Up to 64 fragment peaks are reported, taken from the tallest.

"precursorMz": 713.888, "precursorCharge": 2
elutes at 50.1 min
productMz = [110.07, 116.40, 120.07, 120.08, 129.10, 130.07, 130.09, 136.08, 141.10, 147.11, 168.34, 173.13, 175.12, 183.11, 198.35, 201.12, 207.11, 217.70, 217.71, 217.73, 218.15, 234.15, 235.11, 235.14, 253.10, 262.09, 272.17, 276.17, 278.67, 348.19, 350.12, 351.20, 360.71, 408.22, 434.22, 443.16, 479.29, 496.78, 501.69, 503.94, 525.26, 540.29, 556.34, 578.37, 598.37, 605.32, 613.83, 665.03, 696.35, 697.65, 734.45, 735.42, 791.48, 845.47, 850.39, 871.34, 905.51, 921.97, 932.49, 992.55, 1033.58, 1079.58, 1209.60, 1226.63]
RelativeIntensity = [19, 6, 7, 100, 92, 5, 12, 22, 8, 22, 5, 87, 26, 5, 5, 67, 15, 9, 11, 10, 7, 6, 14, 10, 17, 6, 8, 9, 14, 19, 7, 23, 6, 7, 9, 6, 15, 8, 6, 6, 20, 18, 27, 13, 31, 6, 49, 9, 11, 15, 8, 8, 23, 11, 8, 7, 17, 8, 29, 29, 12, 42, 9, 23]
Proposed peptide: SLFSSNGGVVKGFK
Reliability: very strong
Modifications: none | Calculated monoisotopic mass: 1425.7616 Da | Share of listed intensity explained: 59% | Protein match: Polypyrimidine tract-binding protein 1 (Ptbp1, P17225) | Position in protein: 496-509 | Precursor neutral mass: 1425.761 Da
Interpreted peaks: 147.11 y_1, 351.20 y_3, 479.29 y_4, 578.37 y_5, 734.45 y_7, 791.48 y_8, 905.51 y_9, 992.55 y_10, 496.78 y_10(2+), 1079.58 y_11, 540.29 y_11(2+), 613.83 y_12(2+), 201.12 b_2, 348.19 b_3, 129.10 y_1-H2O, 130.09 y_1-NH3, 276.17 y_2-H2O, 183.11 b_2-H2O, 173.13 a_2, 207.11 internal-FS-CO, 235.11 internal-FS, 120.08 immonium F

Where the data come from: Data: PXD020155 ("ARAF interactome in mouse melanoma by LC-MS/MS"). Taxon: Mus musculus. Conditions of this sample: strain: NRAS-mutated mouse melanoma cells; material: cultured melanoma cells; medium: HAM F-12 with 10% fetal bovine serum; extract: anti-ARAF immunoprecipitation, on-bead tryptic digest. Protease for the digest: trypsin. Instrument used: Q Exactive HF-X. Fragmentation used: HCD.